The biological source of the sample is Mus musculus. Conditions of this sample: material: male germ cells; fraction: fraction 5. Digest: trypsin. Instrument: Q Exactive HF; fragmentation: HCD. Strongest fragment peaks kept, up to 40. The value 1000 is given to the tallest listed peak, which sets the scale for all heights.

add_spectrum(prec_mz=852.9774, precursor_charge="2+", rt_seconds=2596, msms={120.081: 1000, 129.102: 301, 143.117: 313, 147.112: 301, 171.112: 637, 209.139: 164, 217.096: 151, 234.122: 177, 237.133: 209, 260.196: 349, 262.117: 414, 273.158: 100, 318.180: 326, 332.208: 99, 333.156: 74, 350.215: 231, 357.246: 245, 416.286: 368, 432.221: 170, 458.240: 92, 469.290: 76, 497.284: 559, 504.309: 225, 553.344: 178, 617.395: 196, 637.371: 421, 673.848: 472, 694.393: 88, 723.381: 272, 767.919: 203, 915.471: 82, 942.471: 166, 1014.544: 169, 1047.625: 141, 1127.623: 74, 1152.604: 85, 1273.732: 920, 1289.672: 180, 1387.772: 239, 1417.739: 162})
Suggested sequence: VAFNPEQRPLHGVLK
Match probability: 99%
Other possibilities: none
PTMs: none
Theoretical neutral mass: 1703.9471 Da
Precursor error: -4.0 ppm
Explained intensity: 73%
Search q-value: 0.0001
Protein's organism: Mus musculus
Peak identities:
147.112,y1
260.196,y2
416.286,y4
553.344,y5
1047.625,y9
1273.732,y11
637.371,y11(2+)
1387.772,y12
694.393,y12(2+)
767.919,y13(2+)
171.112,b2
318.180,b3
432.221,b4
942.471,b8
1152.604,b10
1289.672,b11
673.848,b12(2+)
723.381,b13(2+)
129.102,y1-18
143.117,a2
234.122,internal-FN-28
262.117,internal-FN
333.156,internal-AFN
120.081,imm. F